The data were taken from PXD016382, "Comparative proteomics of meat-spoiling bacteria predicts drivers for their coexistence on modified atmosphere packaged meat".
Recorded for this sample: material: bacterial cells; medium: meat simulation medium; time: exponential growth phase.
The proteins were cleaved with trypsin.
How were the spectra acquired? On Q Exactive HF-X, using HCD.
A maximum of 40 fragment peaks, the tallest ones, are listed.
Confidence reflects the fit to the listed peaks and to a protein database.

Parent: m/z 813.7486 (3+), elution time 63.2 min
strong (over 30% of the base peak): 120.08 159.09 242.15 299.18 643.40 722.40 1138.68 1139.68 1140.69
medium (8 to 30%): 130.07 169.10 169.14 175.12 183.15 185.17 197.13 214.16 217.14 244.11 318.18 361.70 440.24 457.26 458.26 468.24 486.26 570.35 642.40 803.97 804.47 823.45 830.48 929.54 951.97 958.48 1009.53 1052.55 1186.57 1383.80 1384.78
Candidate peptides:
* LMPAITDLM[Oxidation]EAVEWTPAELHR - 0.45
* LM[Oxidation]PAITDLMEAVEWTPAELHR - 0.15
Fragment ions for the leading candidate:
* 175.12 = y1
* 722.40 = y6
* 361.70 = y6++
* 823.45 = y7
* 1009.53 = y8
* 217.14 = a2
* 159.09 = Imm-W